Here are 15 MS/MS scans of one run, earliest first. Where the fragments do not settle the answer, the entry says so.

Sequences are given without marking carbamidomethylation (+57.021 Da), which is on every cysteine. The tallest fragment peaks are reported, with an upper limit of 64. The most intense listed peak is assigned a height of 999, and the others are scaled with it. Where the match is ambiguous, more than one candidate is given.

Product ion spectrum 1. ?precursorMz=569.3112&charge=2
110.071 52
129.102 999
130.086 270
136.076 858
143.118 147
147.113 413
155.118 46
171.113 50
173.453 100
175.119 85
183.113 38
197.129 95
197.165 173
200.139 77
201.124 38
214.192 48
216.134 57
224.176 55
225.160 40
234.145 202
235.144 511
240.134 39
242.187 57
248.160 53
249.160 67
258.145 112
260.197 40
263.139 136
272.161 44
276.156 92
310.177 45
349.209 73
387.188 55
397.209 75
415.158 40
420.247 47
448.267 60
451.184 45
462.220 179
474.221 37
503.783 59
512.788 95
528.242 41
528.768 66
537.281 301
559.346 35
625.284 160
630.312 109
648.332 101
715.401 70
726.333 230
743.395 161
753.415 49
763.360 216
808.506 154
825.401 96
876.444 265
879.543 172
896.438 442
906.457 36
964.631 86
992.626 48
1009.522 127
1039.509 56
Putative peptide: KIAVTYGEEK
Confidence: 0.99
Monoisotopic mass: 1136.6077 Da; Matched intensity: 49%; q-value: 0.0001; Observed mass: 1136.608 Da
Ion assignments: 129.102 is y1-H2O; 130.086 is y1-NH3; 136.076 is immonium Y; 147.113 is y1; 214.192 is a2; 224.176 is b2-H2O; 225.160 is b2-NH3; 242.187 is b2; 258.145 is y2-H2O; 272.161 is AVT internal; 276.156 is y2; 387.188 is y3-H2O; 451.184 is TYGE internal; 462.220 is y4; 625.284 is y5; 726.333 is y6; 825.401 is y7; 896.438 is y8; 1009.522 is y9
Looks chimeric with: VYLDNNATTK (2+, m/z 569.79): 248.160 is y2; 263.139 is b2; 349.209 is y3; 420.247 is y4; 648.332 is y6; 763.360 is y7; 876.444 is y8; 1039.509 is y9

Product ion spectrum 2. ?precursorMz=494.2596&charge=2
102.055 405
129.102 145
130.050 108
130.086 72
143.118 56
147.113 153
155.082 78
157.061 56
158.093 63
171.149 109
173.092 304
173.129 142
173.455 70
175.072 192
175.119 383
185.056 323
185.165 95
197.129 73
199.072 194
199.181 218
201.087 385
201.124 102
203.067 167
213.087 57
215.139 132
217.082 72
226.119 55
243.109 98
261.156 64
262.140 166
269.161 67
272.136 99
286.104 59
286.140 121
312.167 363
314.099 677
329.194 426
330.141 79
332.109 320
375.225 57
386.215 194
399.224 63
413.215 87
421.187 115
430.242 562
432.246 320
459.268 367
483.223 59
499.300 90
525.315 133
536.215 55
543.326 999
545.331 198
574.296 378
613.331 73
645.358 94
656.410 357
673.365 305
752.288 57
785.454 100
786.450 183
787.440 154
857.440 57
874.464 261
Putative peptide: DSEIITPGR
Confidence: 0.99
Monoisotopic mass: 986.5033 Da; Matched intensity: 51%; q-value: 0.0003; Observed mass: 986.505 Da
Ion assignments: 102.055 is immonium E; 155.082 is PG internal; 158.093 is y1-NH3; 175.072 is a2; 175.119 is y1; 185.056 is b2-H2O; 197.129 is IT-H2O internal; 199.072 is SE-H2O internal; 203.067 is b2; 215.139 is IT internal; 217.082 is SE internal; 312.167 is y3-NH3; 314.099 is b3-H2O; 329.194 is y3; 332.109 is b3; 413.215 is y4-NH3; 430.242 is y4; 525.315 is y5-H2O; 543.326 is y5; 656.410 is y6; 785.454 is y7
Looks chimeric with: ISNQLGIDK (2+, m/z 494.28): 147.113 is y1; 201.124 is b2; 262.140 is y2; 375.225 is y3; 432.246 is y4; 545.331 is y5; 613.331 is b6; 874.464 is y8

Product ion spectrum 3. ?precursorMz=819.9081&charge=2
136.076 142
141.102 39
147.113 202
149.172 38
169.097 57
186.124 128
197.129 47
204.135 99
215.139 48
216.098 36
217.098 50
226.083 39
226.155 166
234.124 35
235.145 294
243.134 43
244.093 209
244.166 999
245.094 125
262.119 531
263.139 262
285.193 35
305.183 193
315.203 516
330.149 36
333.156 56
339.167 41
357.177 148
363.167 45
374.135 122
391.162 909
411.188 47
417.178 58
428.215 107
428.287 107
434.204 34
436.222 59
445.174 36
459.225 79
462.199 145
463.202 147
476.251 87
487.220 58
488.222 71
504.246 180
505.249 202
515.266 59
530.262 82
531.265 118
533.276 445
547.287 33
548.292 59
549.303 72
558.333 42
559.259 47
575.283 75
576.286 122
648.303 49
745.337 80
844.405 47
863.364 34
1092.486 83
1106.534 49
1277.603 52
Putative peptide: VYVGKTDDIDPMTGK
Confidence: 0.99
Monoisotopic mass: 1637.7971 Da; Matched intensity: 26%; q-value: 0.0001; Observed mass: 1637.802 Da
Ion assignments: 136.076 is immonium Y; 147.113 is y1; 186.124 is y2-H2O; 204.135 is y2; 235.145 is a2; 263.139 is b2; 285.193 is VGK internal; 305.183 is y3; 330.149 is PMT internal; 436.222 is y4; 445.174 is DPMT internal; 487.220 is y9-H2O++; 515.266 is y5-H2O; 533.276 is y5; 648.303 is y6; 1092.486 is y10; 1106.534 is b10; 1277.603 is y12

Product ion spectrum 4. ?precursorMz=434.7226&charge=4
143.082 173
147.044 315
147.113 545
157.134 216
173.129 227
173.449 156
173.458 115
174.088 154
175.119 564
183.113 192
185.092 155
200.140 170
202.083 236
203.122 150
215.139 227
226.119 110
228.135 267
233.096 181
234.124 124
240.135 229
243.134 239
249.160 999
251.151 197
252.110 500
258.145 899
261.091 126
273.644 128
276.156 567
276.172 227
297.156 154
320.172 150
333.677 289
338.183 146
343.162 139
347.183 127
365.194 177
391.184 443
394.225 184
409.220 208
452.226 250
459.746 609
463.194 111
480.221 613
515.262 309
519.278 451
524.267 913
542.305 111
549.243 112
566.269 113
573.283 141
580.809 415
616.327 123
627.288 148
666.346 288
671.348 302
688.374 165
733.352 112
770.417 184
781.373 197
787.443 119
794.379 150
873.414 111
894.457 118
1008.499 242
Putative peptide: YINSIHNLDFKDEK
Confidence: 0.99
Monoisotopic mass: 1734.8577 Da; Matched intensity: 40%; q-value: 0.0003; Observed mass: 1734.861 Da
Ion assignments: 147.113 is y1; 249.160 is a2; 258.145 is y2-H2O; 276.156 is y2; 320.172 is SIH-H2O internal; 333.677 is y5++; 338.183 is SIH internal; 343.162 is NLD internal; 365.194 is IHN internal; 391.184 is y3; 452.226 is NSIH internal; 480.221 is HNLD internal; 519.278 is y4; 573.283 is y9++; 666.346 is y5; 781.373 is y6; 894.457 is y7; 1008.499 is y8

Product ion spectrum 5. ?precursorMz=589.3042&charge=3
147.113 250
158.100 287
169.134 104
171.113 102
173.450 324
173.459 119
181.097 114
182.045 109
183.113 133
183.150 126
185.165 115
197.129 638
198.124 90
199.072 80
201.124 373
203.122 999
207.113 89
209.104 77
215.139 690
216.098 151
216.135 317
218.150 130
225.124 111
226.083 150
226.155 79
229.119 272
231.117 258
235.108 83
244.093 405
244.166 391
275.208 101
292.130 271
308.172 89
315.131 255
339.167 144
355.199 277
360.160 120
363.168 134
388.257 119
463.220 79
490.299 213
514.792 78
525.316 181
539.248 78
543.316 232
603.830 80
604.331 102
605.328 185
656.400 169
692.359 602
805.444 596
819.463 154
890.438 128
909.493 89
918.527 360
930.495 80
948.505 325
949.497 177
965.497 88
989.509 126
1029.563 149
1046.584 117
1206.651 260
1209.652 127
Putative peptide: EINEAYQILSDSQKK
Confidence: 0.98
Monoisotopic mass: 1764.8894 Da; Matched intensity: 31%; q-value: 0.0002; Observed mass: 1764.891 Da
Ion assignments: 147.113 is y1; 215.139 is a2; 225.124 is b2-H2O; 275.208 is y2; 315.131 is NEA internal; 339.167 is b3-H2O; 363.168 is AYQ internal; 490.299 is y4; 514.792 is y9-H2O++; 539.248 is b5-H2O; 605.328 is y5; 692.359 is y6; 805.444 is y7; 918.527 is y8; 1029.563 is y9-NH3; 1046.584 is y9; 1209.652 is y10
Looks chimeric with: MVEYLGIEPK (2+, m/z 589.81): 231.117 is b2; 244.166 is y2; 360.160 is b3; 543.316 is y5; 656.400 is y6; 819.463 is y7; 948.505 is y8

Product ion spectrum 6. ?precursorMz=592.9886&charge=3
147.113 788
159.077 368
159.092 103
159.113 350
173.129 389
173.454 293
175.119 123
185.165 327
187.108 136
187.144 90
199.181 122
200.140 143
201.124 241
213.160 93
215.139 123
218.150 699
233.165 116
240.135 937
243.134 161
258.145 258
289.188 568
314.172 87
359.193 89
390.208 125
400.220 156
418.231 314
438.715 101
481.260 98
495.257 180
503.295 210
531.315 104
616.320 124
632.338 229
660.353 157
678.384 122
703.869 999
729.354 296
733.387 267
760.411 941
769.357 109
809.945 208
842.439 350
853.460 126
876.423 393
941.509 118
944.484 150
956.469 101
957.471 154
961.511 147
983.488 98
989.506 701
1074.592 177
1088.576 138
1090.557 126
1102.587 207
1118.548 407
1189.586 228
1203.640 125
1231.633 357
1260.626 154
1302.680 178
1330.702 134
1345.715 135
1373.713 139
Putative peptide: ASVLSIRDQEFIEAAK
Confidence: 0.99
Monoisotopic mass: 1775.9418 Da; Matched intensity: 54%; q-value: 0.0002; Observed mass: 1775.944 Da
Ion assignments: 147.113 is y1; 159.077 is b2; 159.113 is SV-CO internal; 185.165 is VL-CO internal; 187.108 is SV internal; 200.140 is y2-H2O; 201.124 is y2-NH3; 213.160 is VL internal; 215.139 is IE-CO internal; 218.150 is y2; 240.135 is b3-H2O; 243.134 is IE internal; 258.145 is b3; 289.188 is y3; 314.172 is IEA internal; 400.220 is y4-H2O; 418.231 is y4; 531.315 is y5; 660.353 is y11++; 678.384 is y6; 703.869 is y12++; 760.411 is y13++; 809.945 is y14++; 853.460 is y15++; 1189.586 is y10-NH3; 1302.680 is y11-NH3

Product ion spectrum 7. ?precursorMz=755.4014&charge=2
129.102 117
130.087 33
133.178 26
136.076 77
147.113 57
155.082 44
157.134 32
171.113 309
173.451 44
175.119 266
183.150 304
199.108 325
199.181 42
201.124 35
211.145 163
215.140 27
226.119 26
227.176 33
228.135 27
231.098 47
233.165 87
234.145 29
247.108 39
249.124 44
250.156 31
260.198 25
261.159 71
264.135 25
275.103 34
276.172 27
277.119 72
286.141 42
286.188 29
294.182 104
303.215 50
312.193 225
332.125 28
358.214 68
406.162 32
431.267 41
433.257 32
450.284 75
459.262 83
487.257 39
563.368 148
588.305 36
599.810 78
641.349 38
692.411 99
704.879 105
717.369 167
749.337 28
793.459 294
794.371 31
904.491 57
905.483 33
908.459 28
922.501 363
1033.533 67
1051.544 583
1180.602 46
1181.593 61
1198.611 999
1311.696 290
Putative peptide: TPIFEETELFKR
Confidence: 0.99
Monoisotopic mass: 1508.7875 Da; Matched intensity: 83%; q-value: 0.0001; Observed mass: 1508.788 Da
Ion assignments: 171.113 is a2; 175.119 is y1; 183.150 is PI-CO internal; 199.108 is b2; 211.145 is PI internal; 231.098 is ET internal; 233.165 is IF-CO internal; 249.124 is FE-CO internal; 261.159 is IF internal; 276.172 is FK internal; 277.119 is FE internal; 286.188 is y2-NH3; 294.182 is b3-H2O; 303.215 is y2; 312.193 is b3; 358.214 is PIF internal; 406.162 is FEE internal; 431.267 is a4; 433.257 is y3-NH3; 450.284 is y3; 459.262 is b4; 487.257 is PIFE internal; 563.368 is y4; 588.305 is b5; 599.810 is y9++; 692.411 is y5; 704.879 is y11++; 793.459 is y6; 904.491 is y7-H2O; 905.483 is y7-NH3; 922.501 is y7; 1033.533 is y8-H2O; 1051.544 is y8; 1180.602 is y9-H2O; 1181.593 is y9-NH3; 1198.611 is y9; 1311.696 is y10

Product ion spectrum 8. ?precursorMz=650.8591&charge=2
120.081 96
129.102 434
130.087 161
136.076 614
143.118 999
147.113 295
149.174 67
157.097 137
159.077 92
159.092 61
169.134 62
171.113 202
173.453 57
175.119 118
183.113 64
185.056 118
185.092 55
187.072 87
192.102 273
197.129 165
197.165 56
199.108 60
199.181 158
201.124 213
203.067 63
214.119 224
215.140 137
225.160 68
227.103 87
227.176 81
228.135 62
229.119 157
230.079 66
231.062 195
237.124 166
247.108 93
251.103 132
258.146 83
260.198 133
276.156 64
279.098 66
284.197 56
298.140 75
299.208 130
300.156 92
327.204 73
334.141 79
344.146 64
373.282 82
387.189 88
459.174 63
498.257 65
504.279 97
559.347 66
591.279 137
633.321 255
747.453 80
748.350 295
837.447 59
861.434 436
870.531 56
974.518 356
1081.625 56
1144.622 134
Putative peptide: GVGLLLDESIER
Confidence: 0.99
Monoisotopic mass: 1299.7034 Da; Matched intensity: 29%; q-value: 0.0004; Observed mass: 1299.704 Da
Ion assignments: 129.102 is a2; 157.097 is b2; 175.119 is y1; 214.119 is b3; 284.197 is GLL internal; 299.208 is a4; 327.204 is b4; 504.279 is y4; 633.321 is y5; 748.350 is y6; 861.434 is y7; 974.518 is y8; 1144.622 is y10

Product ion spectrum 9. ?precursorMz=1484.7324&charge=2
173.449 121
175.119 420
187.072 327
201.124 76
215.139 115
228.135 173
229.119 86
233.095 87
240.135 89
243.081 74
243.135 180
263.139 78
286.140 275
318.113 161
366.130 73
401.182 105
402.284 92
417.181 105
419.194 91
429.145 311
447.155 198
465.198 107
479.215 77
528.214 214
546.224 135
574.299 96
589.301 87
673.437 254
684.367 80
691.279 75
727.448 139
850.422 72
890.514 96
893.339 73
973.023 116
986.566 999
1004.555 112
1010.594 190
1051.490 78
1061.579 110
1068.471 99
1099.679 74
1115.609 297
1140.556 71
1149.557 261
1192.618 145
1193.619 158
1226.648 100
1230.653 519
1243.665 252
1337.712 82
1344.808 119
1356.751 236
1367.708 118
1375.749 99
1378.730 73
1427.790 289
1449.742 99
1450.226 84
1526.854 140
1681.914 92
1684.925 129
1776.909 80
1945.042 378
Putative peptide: EMGEVYSDLPYGTVALQEPSEGTIVKR
Confidence: 0.99
Monoisotopic mass: 2967.4536 Da; Matched intensity: 63%; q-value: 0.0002; Observed mass: 2967.450 Da
Ion assignments: 175.119 is y1; 187.072 is GE internal; 201.124 is TV internal; 215.139 is TI internal; 229.119 is EV internal; 233.095 is a2; 243.081 is b2-H2O; 263.139 is VY internal; 286.140 is GEV internal; 318.113 is b3; 366.130 is YSD internal; 402.284 is y3; 417.181 is MGEV internal; 419.194 is PYGT internal; 429.145 is b4-H2O; 447.155 is b4; 465.198 is VYSD internal; 479.215 is EVYS internal; 528.214 is b5-H2O; 546.224 is b5; 589.301 is PYGTVA internal; 673.437 is y6; 691.279 is b6-H2O; 893.339 is b8-H2O; 973.023 is y18++; 986.566 is y9; 1115.609 is y10; 1226.648 is y11-NH3; 1243.665 is y11; 1356.751 is y12; 1427.790 is y13; 1526.854 is y14; 1684.925 is y16; 1945.042 is y18

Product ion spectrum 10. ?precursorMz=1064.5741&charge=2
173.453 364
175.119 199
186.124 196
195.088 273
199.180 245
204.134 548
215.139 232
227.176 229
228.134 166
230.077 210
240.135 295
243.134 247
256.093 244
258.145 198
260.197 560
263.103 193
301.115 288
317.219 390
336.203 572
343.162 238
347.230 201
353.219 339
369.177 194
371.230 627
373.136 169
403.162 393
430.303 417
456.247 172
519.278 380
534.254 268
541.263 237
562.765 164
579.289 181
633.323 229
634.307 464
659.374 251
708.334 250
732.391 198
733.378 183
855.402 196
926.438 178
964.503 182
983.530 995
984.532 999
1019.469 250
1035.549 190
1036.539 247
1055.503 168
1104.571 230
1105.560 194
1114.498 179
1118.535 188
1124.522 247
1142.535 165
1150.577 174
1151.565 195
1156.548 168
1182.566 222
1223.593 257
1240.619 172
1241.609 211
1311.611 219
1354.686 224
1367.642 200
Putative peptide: KEIPTINDITDEDTLLIGK
Confidence: 0.90
Monoisotopic mass: 2127.1311 Da; Matched intensity: 18%; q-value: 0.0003; Observed mass: 2127.134 Da
Ion assignments: 186.124 is y2-H2O; 204.134 is y2; 240.135 is b2-H2O; 258.145 is b2; 317.219 is y3; 353.219 is b3-H2O; 371.230 is b3; 430.303 is y4; 1104.571 is y10
Looks chimeric with: FDGTIEVTDDGFVVNGDSIK (2+, m/z 1064.51): 260.197 is y2; 263.103 is b2; 347.230 is y3; 519.278 is y5; 534.254 is b5; 633.323 is y6; 732.391 is y7; 1035.549 is y10; 1150.577 is y11

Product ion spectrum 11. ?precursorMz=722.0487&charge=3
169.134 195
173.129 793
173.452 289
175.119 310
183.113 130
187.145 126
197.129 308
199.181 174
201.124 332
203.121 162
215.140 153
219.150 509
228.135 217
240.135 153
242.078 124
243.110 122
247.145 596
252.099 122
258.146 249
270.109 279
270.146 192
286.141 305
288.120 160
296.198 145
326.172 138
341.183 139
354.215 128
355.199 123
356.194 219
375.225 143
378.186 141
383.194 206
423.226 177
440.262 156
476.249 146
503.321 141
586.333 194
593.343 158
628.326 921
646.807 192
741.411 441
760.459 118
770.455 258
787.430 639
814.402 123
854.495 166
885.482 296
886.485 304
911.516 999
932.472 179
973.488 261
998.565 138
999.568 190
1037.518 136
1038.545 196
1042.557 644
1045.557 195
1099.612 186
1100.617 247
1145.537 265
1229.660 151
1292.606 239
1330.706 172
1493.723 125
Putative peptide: VFMVNPPVELYDSAVKLDK
Confidence: 0.90
Monoisotopic mass: 2163.1286 Da; Matched intensity: 15%; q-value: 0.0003; Observed mass: 2163.124 Da
Ion assignments: 219.150 is a2; 247.145 is b2; 375.225 is y3; 378.186 is b3; 503.321 is y4; 760.459 is y7; 787.430 is y14++; 1038.545 is y9
Looks chimeric with: EASLMGLLPCPVR (2+, m/z 721.88): 175.119 is y1; 288.120 is b3; 628.326 is y5; 741.411 is y6; 854.495 is y7; 911.516 is y8; 1042.557 is y9

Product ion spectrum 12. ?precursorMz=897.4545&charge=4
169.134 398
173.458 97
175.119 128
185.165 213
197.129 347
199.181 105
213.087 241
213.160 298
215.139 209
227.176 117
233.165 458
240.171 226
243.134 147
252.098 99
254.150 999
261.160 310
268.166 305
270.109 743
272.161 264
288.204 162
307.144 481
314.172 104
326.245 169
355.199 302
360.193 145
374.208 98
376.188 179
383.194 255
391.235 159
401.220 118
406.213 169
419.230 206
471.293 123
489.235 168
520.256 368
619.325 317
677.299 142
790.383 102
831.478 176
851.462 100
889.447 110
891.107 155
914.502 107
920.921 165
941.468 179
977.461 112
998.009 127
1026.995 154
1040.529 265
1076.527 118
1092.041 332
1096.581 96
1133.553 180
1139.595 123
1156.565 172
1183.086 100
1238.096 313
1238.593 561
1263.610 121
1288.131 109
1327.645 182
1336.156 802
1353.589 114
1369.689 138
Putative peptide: GTLFLDP(ox)GVPVYEGMIVGEHNRENDLVVNVCK
Confidence: 0.90
Monoisotopic mass: 3585.7596 Da; Matched intensity: 47%; Observed mass: 3585.789 Da
Ion assignments: 254.150 is b3-H2O; 272.161 is b3; 307.144 is y2; 360.193 is PVY internal; 376.188 is FLD internal; 391.235 is a4; 401.220 is b4-H2O; 406.213 is y3; 419.230 is b4; 489.235 is FLDP(ox) internal; 520.256 is y4; 619.325 is y5; 677.299 is PVYEGM internal; 790.383 is y13-NH3++; 831.478 is y7; 891.107 is y23+++; 941.468 is y16++; 998.009 is y17++; 1092.041 is y19++; 1156.565 is y20++; 1238.096 is y21++; 1238.593 is y21++ 13C; 1327.645 is y23-NH3++; 1336.156 is y23++

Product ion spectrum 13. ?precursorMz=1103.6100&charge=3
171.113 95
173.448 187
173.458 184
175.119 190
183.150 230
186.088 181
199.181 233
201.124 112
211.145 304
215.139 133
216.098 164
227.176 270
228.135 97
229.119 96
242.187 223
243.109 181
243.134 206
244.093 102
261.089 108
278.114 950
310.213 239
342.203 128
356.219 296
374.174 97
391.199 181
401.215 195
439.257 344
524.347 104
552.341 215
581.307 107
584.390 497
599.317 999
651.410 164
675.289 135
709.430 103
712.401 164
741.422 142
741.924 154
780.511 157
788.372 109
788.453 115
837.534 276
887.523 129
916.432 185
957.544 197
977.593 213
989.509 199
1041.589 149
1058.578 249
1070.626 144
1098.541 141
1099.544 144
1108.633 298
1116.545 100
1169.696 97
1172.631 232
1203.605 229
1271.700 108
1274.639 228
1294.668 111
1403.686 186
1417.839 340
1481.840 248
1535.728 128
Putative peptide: YNLKPLVEIVATGTGGVDPLVMGM(ox)GPVPAIRK
Confidence: 0.85
Could also be: none of these (0.15)
Monoisotopic mass: 3307.8036 Da; Matched intensity: 53%; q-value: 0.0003; Observed mass: 3307.808 Da
Ion assignments: 216.098 is GTG internal; 261.089 is b2-NH3; 278.114 is b2; 310.213 is PLV internal; 342.203 is LVE internal; 374.174 is b3-NH3; 391.199 is b3; 439.257 is PLVE internal; 552.341 is PLVEI internal; 584.390 is y5; 599.317 is b5-NH3; 651.410 is PLVEIV internal; 712.401 is b6-NH3; 741.422 is y14++; 741.924 is y14++ 13C; 780.511 is y7; 837.534 is y8; 957.544 is b8; 977.593 is y10-CH4SO; 1041.589 is y10; 1070.626 is b9; 1108.633 is y11-CH4SO; 1169.696 is b10; 1172.631 is y11; 1271.700 is y12; 1417.839 is y14-CH4SO; 1481.840 is y14

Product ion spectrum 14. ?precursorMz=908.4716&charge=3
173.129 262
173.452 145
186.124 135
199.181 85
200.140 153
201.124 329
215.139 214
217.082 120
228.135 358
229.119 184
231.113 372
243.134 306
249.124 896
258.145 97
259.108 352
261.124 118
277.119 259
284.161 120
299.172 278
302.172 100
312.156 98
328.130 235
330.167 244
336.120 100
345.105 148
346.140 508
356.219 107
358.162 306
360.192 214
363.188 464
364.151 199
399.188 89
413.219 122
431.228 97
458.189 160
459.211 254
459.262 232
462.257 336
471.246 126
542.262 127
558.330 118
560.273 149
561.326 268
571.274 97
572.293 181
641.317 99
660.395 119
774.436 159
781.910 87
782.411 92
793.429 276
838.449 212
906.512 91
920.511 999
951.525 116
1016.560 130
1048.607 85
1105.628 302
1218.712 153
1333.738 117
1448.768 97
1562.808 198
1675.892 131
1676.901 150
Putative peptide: EFSLTDLEILNDDLGKPYVVVSEK
Confidence: 0.99
Monoisotopic mass: 2722.3953 Da; Matched intensity: 79%; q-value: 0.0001; Observed mass: 2722.393 Da
Ion assignments: 173.129 is SL-CO internal; 186.124 is GK internal; 200.140 is LN-CO internal; 201.124 is SL internal; 215.139 is LT internal; 217.082 is TD internal; 228.135 is LN internal; 229.119 is DL internal; 243.134 is LE internal; 249.124 is a2; 258.145 is y2-H2O; 259.108 is b2-H2O; 261.124 is PY internal; 277.119 is b2; 284.161 is SLT-H2O internal; 302.172 is SLT internal; 312.156 is LTD-H2O internal; 330.167 is LTD internal; 345.105 is NDD internal; 346.140 is b3-H2O; 356.219 is LEI internal; 358.162 is DLE internal; 360.192 is PYV internal; 363.188 is y3; 364.151 is b3; 458.189 is LNDD internal; 459.211 is TDLE internal; 459.262 is PYVV internal; 462.257 is y4; 471.246 is DLEI internal; 558.330 is PYVVV internal; 560.273 is b5-H2O; 561.326 is y5; 660.395 is y6; 781.910 is y14++; 782.411 is y14++ 13C; 838.449 is y15++; 920.511 is y8; 1048.607 is y9; 1105.628 is y10; 1218.712 is y11; 1333.738 is y12; 1448.768 is y13; 1562.808 is y14; 1675.892 is y15; 1676.901 is y15 13C

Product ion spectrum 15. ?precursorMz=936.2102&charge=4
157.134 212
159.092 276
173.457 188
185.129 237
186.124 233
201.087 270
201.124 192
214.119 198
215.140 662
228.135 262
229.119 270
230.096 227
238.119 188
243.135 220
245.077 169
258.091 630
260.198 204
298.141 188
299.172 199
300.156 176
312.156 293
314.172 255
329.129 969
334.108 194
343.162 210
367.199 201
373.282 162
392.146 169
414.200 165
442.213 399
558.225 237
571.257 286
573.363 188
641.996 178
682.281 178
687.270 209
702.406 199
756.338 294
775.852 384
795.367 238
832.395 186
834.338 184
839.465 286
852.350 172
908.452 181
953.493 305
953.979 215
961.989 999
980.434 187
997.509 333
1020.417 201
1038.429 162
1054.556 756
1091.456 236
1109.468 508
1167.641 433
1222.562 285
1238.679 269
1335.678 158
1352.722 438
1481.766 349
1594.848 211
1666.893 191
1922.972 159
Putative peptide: ELSMDEFWALNVEAIAPCALENAITNHEAELIK
Confidence: 0.50
Could also be: EISMDEFWALNVEAIAPCALENAITNHEAELIK (0.50)
Observed mass: 3740.812 Da
Ion assignments (best match): 157.134 is AL-CO internal; 159.092 is immonium W; 185.129 is AL internal; 186.124 is NV-CO internal; 201.087 is EA internal; 201.124 is LS internal; 214.119 is NV internal; 215.140 is a2; 228.135 is LN internal; 229.119 is VE internal; 230.096 is PC-CO internal; 243.135 is b2; 245.077 is DE internal; 258.091 is PC internal; 260.198 is y2; 299.172 is ALN internal; 300.156 is VEA internal; 312.156 is b3-H2O; 314.172 is EAI internal; 329.129 is APC internal; 334.108 is SMD internal; 343.162 is NVE internal; 373.282 is y3; 392.146 is DEF internal; 414.200 is NVEA internal; 442.213 is IAPC internal; 558.225 is b5-H2O; 571.257 is PCALE internal; 573.363 is y5; 687.270 is b6-H2O; 702.406 is y6; 834.338 is b7-H2O; 839.465 is y7; 852.350 is b7; 961.989 is y17++; 997.509 is y18++; 1020.417 is b8-H2O; 1038.429 is b8; 1054.556 is y9; 1091.456 is b9-H2O; 1109.468 is b9; 1167.641 is y10; 1238.679 is y11; 1352.722 is y12; 1481.766 is y13; 1594.848 is y14; 1922.972 is y17

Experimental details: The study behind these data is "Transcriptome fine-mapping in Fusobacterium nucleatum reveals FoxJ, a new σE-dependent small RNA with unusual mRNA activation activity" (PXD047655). Source organism: Fusobacterium nucleatum subsp. nucleatum ATCC 23726. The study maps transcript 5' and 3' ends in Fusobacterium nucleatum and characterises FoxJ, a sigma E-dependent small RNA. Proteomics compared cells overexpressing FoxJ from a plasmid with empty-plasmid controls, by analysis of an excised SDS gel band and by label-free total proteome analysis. Sample conditions: strain: ATCC 23726; material: cells; genome: NZ_CP028109.1. Protease: trypsin. Instrument used: Orbitrap Fusion. Fragmentation used: HCD.